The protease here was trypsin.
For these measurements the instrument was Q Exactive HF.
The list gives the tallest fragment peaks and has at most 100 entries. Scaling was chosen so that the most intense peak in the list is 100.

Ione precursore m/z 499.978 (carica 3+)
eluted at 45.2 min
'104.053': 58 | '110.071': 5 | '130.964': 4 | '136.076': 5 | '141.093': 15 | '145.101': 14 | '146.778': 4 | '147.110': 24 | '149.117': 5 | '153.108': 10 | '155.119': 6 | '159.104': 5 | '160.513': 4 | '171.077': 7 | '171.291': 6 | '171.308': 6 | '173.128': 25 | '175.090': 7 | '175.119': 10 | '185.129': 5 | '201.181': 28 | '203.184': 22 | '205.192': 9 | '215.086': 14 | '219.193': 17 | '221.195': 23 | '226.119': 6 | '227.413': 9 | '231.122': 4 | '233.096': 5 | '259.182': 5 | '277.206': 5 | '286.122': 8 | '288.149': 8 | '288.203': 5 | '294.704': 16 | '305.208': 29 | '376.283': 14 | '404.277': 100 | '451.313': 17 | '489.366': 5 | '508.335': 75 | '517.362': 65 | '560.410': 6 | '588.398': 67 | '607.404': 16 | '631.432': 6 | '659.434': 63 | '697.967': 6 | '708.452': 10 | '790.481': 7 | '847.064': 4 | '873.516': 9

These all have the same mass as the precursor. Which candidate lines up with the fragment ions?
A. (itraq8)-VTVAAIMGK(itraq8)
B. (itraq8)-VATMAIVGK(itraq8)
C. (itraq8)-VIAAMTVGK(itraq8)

The answer is C.

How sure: high
Matched peaks: 451.313: y1+ | 508.335: y2+ | 607.404: y3+ | 708.452: y4+ | 404.277: b1+ | 517.362: b2+ | 588.398: b3+ | 659.434: b4+ | 790.481: b5+ | 873.516: b6-H2O+ | 376.283: a1+ | 489.366: a2+ | 185.129: internal IA | 233.096: internal MT | 104.053: imm(M) | 305.208: whole tag